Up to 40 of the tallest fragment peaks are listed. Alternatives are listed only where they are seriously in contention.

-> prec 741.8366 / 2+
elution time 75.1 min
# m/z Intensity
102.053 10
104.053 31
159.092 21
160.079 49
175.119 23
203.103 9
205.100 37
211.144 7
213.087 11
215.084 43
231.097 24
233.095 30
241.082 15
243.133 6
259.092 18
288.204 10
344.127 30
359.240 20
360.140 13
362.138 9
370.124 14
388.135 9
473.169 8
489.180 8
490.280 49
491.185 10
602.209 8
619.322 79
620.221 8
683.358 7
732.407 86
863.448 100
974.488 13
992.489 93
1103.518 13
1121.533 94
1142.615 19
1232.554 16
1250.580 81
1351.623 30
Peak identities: 175.119 [y1]; 288.204 [y2]; 359.240 [y3]; 490.280 [y4]; 619.322 [y5]; 732.407 [y6]; 863.448 [y7]; 992.489 [y8]; 1121.533 [y9]; 1250.580 [y10]; 1351.623 [y11]; 233.095 [b2]; 362.138 [b3]; 491.185 [b4]; 620.221 [b5]; 974.488 [y8-H2O]; 1103.518 [y9-H2O]; 1232.554 [y10-H2O]; 215.084 [b2-H2O]; 344.127 [b3-H2O]; 473.169 [b4-H2O]; 602.209 [b5-H2O]; 205.100 [a2]; 203.103 [int(TE-CO)]; 213.087 [int(TE-H2O)]; 231.097 [int(TE)]; 241.082 [int(EE-H2O)]; 243.133 [int(LE)]; 259.092 [int(EE)]; 360.140 [int(TEE)]; 370.124 [int(EEE-H2O)]; 388.135 [int(EEE)]; 489.180 [int(TEEE)]; 104.053 [imm. M]
ID: MTEEEMLEMALR
How sure: high, 99%
Mods: none
Molecular formula: C60H103N15O22S3
Cleavages seen: 11 of 11
From protein: UBX domain-containing protein (SMACR_01455, A0A8S8ZTB5)
Location: 403-414
Observed mass: 1481.659 Da
Stretches of unproven order: none

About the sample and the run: The sample comes from Sordaria macrospora. The sample: strain: R19027 (wild type); genotype: wild type; genome: PRJNA391581; material: mycelium; time: 7 days; medium: BMM liquid medium; method: trypsin digestion, pH 8. The peptides come from proteins digested with trypsin.